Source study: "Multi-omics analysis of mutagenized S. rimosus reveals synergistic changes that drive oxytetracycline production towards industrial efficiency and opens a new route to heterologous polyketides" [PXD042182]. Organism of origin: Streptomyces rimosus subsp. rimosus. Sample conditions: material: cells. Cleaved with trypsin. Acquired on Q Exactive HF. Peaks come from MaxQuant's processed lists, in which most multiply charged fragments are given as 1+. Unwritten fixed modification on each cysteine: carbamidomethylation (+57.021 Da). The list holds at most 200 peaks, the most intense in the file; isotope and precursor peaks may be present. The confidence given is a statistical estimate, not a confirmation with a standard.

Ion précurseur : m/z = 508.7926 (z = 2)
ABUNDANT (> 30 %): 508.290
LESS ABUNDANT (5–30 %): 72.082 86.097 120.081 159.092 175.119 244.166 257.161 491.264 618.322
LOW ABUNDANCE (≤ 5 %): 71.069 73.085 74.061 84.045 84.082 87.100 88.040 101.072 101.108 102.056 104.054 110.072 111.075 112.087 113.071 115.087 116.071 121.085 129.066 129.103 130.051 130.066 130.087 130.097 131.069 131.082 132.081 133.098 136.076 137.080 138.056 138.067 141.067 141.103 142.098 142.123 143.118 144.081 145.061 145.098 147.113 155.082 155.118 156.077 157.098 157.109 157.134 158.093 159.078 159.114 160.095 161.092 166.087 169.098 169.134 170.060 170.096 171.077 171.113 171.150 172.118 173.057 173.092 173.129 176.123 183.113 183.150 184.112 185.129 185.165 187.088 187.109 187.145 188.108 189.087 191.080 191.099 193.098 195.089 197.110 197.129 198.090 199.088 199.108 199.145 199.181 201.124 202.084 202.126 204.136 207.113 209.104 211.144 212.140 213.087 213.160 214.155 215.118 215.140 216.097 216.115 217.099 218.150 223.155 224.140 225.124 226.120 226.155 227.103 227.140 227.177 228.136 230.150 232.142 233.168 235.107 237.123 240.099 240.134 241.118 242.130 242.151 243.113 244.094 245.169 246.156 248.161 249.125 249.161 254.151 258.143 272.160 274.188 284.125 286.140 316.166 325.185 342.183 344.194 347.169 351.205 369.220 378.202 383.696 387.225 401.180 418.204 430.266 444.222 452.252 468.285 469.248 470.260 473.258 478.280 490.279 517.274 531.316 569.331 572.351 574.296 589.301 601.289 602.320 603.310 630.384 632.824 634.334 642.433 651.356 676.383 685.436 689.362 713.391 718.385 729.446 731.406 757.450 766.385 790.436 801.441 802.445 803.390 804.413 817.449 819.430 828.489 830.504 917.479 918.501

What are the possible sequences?
1. WTVVTSVPK - 99%

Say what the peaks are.
m/z 72.08: immonium V
m/z 73.09: immonium V isotope
m/z 74.06: immonium T
m/z 84.08: immonium K-NH3
m/z 101.11: immonium K
m/z 129.10: y1-H2O
m/z 130.09: y1-NH3
m/z 147.11: y1
m/z 159.09: immonium W
m/z 160.10: immonium W isotope
m/z 226.16: y2-H2O
m/z 227.14: y2-NH3
m/z 244.17: y2
m/z 245.17: y2 isotope
m/z 430.27: y4
m/z 531.32: y5
m/z 630.38: y6
m/z 729.45: y7
m/z 830.50: y8

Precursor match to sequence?
+0.4 ppm, based on a calculated m/z of 508.7924.